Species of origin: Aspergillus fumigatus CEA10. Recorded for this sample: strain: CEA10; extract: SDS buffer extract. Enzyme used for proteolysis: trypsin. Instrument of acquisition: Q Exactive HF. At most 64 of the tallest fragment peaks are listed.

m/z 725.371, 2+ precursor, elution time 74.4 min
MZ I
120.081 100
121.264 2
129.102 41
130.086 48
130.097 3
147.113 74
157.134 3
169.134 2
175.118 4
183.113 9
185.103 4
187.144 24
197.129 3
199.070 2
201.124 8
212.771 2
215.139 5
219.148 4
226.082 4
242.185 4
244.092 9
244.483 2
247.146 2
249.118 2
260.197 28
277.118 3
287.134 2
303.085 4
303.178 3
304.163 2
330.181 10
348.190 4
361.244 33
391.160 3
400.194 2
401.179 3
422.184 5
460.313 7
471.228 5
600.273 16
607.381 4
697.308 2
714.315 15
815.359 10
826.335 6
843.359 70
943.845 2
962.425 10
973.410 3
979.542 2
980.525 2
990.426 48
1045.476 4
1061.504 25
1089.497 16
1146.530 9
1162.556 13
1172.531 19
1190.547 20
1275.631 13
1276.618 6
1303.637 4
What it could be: {"(fo)-RTNAENEFVTIK": 0.70}
What each peak is: imm. F at 120.081, y1-H2O at 129.102, y1-NH3 at 130.086, y1 at 147.113, internal-VT-H2O at 183.113, b1 at 185.103, internal-TI-CO at 187.144, internal-TI-H2O at 197.129, internal-VT at 201.124, internal-TI at 215.139, internal-FV-CO at 219.148, internal-EN-H2O at 226.082, y2-H2O at 242.185, internal-EN at 244.092, internal-FV at 247.146, y2 at 260.197, internal-EF at 277.118, internal-TNA at 287.134, internal-FVT-H2O at 330.181, internal-FVT at 348.190, y3 at 361.244, internal-NEF at 391.160, b3 at 400.194, b7(2+) at 422.184, y4 at 460.313, b4 at 471.228, b5 at 600.273, y5 at 607.381, b6 at 714.315, a7 at 815.359, b7-NH3 at 826.335, b7 at 843.359, b8 at 990.426, a9 at 1061.504, b9 at 1089.497, a10 at 1162.556, b10-H2O at 1172.531, b10 at 1190.547, a11 at 1275.631, b11 at 1303.637